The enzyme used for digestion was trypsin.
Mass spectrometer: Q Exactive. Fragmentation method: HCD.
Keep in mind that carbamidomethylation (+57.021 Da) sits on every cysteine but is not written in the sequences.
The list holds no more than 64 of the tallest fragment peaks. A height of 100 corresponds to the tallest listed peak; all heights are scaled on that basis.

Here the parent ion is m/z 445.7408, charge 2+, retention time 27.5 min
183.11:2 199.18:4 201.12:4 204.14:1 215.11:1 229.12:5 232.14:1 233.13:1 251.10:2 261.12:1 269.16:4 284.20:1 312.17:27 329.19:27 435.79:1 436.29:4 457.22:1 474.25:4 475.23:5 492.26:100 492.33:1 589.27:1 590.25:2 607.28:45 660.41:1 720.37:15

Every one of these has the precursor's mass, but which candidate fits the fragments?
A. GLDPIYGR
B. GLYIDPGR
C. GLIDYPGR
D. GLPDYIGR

Best fit: C

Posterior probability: 99%
Ions assigned:
492.26 y4
607.28 y5
312.17 y3-NH3
329.19 y3
720.37 y6
229.12 int. ID
475.23 y4-NH3
201.12 int. ID-CO
474.25 y4-H2O
233.13 int. YP-CO
589.27 y5-H2O
232.14 y2
261.12 int. YP
284.20 b3
215.11 y2-NH3